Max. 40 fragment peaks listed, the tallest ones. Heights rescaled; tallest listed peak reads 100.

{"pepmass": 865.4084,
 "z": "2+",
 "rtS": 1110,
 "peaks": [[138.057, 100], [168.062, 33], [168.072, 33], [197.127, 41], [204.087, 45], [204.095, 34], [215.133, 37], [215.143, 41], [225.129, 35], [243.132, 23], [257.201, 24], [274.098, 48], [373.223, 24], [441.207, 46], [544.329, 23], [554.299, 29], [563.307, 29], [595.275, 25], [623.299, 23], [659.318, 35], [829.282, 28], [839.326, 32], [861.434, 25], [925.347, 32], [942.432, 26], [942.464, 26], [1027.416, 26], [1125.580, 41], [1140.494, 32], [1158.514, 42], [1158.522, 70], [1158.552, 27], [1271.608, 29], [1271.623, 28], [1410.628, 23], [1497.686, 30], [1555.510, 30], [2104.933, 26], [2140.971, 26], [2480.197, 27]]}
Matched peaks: 563.307 y5, 942.432 y8 +ESY, 1158.514 y10 +SE, 1271.608 y11 +L, 243.132 b2 +EL, 659.318 b6, 1410.628 b12, 1497.686 b13 +S, 1140.494 y10-H2O, 215.143 a2
Interpretation: ELDTLSEESYKDSTL (prob. 99%)
Elemental formula: C73H116N16O32 | Calculated mass: 1728.7942 Da | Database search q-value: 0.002 | Measured neutral mass: 1728.802 Da | Order taken from the database: E1-L2, D3-T4, E8-Y10, K11-D12, T14-L15

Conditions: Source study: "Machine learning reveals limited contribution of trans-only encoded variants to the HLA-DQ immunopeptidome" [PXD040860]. The sample material stems from Homo sapiens. The sample: run type: fraction series; strain: IHW09004; material: HLA-homozygous B lymphoblastoid cells; medium: RPMI with 15% fetal bovine serum and sodium pyruvate; extract: HLA-DQ-bound peptides (SPVL3 antibody affinity eluate); fraction: RP-HPLC fraction 20. Protease: none. Run on TripleTOF 5600.